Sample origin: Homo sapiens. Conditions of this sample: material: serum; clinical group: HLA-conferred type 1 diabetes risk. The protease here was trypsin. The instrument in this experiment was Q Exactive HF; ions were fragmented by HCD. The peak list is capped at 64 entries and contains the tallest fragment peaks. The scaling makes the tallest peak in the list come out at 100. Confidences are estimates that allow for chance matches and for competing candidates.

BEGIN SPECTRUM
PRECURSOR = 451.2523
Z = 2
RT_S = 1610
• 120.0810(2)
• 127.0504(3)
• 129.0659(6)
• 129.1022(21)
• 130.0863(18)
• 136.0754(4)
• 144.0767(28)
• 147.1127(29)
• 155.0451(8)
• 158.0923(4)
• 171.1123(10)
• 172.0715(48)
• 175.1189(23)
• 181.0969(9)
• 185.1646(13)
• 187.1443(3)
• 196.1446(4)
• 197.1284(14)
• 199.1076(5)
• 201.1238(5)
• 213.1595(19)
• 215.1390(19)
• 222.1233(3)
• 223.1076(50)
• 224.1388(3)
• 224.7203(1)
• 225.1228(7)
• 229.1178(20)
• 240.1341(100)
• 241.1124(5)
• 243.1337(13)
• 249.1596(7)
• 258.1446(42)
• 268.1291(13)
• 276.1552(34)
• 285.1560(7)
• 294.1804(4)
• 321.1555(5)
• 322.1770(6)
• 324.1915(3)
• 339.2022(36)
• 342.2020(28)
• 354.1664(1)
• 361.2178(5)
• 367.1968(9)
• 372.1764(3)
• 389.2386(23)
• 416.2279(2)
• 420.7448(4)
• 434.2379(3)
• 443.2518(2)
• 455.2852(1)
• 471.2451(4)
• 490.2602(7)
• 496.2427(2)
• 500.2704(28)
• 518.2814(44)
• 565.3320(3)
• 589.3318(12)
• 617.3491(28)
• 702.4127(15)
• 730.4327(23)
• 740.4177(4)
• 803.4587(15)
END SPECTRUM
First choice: [+43.0058]-QLVEIEK
Est. probability: 0.80
Not ruled out: n/a
Measured neutral mass: 900.490 Da
Fragment annotation: 129.10 y1-H2O, 130.09 y1-NH3, 144.08 a1, 147.11 y1, 172.07 b1, 185.16 LV-CO internal, 201.12 VE-CO internal, 213.16 LV internal, 215.14 EI-CO internal, 225.12 EI-H2O internal, 229.12 VE internal, 243.13 EI internal, 258.14 y2-H2O, 268.13 b2-NH3, 276.16 y2, 285.16 b2, 324.19 LVE-H2O internal, 342.20 LVE internal, 354.17 EIE-H2O internal, 367.20 b3-NH3, 372.18 EIE internal, 389.24 y3, 455.29 LVEI internal, 471.25 VEIE internal, 496.24 b4-NH3, 500.27 y4-H2O, 518.28 y4, 617.35 y5, 730.43 y6